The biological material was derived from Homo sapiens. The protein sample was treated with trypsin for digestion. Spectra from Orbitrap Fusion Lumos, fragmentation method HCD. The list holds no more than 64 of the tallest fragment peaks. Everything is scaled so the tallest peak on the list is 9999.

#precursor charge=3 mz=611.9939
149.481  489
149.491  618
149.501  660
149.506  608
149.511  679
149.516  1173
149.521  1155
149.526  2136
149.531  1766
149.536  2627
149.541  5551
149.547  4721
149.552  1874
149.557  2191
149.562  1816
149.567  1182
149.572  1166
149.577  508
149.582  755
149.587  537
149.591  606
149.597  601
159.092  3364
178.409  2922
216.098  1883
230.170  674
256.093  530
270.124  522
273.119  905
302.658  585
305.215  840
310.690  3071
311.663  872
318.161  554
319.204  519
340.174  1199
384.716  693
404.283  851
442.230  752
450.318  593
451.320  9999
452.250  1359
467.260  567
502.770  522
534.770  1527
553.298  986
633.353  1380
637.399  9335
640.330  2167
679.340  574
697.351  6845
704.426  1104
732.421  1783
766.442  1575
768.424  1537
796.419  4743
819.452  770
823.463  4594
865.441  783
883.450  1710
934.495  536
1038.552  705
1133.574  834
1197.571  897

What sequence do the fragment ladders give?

Charge 3+ and m/z 611.9939 put the neutral mass of the precursor at 1832.960 Da.

From the C-terminus, the y series, with water plus one proton (19.018) as its origin:
y1 451.320: +432.302 = K(+304.21)
y2 637.399: +186.079 = W
y3 766.442: +129.043 = E
y4 823.463: +57.021 = G
y6 1038.552: +215.089 = perhaps N + T, or Q + S (order unknown)
From the last y ion to the intact peptide (MH+): 795.42 = a stretch of undetermined residues

b fragments, read from the N-terminus, starting with one proton (1.007):
b1 452.250: +451.243 = M(+15.99) with the terminal +304.21
b2 553.298: +101.048 = T
b3 640.330: +87.032 = S
b4 697.351: +57.021 = G
b5 796.419: +99.068 = V
b6 883.450: +87.031 = S
b ion 1197.571: +314.121 = perhaps Q + W (order unknown)
Step from the final b ion to the whole peptide (MH+ - H2O): 618.39 = perhaps K(+304.21) + W (order unknown)

Between the cleavages of b 883.450 and y 823.463, by the precursor mass: 128.06 = Q

The peptide comes out as (+304.21)-M(+15.99)TSGVSQGEWK(+304.21), calculated mass 1832.959 Da.

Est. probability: 0.99
Fragment annotation: 451.320 -> y1, 637.399 -> y2, 697.351 -> b4, 796.419 -> b5, 823.463 -> y4, 159.092 -> imm. W, 310.690 -> y2-NH3++, 640.330 -> b3, 216.098 -> internal SQ, 732.421 -> b5-CH4SO, 883.450 -> b6, 766.442 -> y3, 768.424 -> a5, 633.353 -> b4-CH4SO, 452.250 -> b1, 553.298 -> b2, 273.119 -> internal SQG, 1197.571 -> b9, 305.215 -> whole tag, 1133.574 -> b9-CH4SO, 865.441 -> b6-H2O, 819.452 -> b6-CH4SO, 1038.552 -> y6, 679.340 -> b4-H2O, 467.260 -> y5-H2O++, 934.495 -> y5-NH3, 319.204 -> y2++